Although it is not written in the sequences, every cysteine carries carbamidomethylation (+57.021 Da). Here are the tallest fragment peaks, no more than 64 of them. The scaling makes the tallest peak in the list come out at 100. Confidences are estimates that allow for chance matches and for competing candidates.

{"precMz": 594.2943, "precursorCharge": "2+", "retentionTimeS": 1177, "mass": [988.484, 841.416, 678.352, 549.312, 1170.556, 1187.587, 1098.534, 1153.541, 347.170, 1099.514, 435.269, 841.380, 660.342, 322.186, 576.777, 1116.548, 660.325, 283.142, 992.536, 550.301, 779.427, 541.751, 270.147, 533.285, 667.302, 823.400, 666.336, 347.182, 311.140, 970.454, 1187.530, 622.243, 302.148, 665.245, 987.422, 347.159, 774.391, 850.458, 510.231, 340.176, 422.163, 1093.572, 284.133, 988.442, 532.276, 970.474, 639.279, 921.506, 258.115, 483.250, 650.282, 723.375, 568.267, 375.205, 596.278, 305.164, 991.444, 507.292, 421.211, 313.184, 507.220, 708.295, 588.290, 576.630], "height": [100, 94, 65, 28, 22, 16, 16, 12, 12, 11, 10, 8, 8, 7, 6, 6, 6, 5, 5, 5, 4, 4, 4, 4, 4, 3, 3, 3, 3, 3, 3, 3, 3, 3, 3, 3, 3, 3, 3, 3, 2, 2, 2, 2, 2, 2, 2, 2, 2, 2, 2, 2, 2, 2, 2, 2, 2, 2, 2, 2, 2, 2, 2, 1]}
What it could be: {"AQFYENLFR": "99%"}
Modified residues: none
Molecular formula: C56H78N14O15
Precursor mass error: -2.6 ppm
Share of listed intensity explained: 72%
Bonds covered: 7 of 8
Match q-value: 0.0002
Protein's organism: Akkermansia muciniphila
Measured neutral mass: 1186.574 Da
Cleavage: one end was not made by the enzyme
Order not shown by the fragments: F8-R9
Marked peaks: FY-28 internal at 283.142; FY internal at 311.140; y2 at 322.186; b3 at 347.170; y6^2+ at 421.211; y3 at 435.269; b4 at 510.231; y4 at 549.312; b5-17 at 622.243; b5 at 639.279; y5-18 at 660.342; y5 at 678.352; y6-18 at 823.400; y6 at 841.416; y7-18 at 970.474; y7 at 988.484; y8-18 at 1098.534; y8-17 at 1099.514; y8 at 1116.548; prec at 1187.587

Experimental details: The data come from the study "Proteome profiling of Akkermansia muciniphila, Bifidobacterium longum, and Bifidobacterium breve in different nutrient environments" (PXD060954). The sample was obtained from Akkermansia muciniphila ATCC BAA-835. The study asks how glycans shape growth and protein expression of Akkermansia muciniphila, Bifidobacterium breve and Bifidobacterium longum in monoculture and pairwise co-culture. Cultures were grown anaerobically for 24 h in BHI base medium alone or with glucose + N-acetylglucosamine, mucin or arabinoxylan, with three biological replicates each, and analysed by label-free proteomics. Recorded for this sample: strain: ATCC BAA-835; treatment: monoculture; medium: BHI base medium; material: cell pellet; time: 24 h. Proteins were cut into peptides with trypsin. The instrument was timsTOF Pro.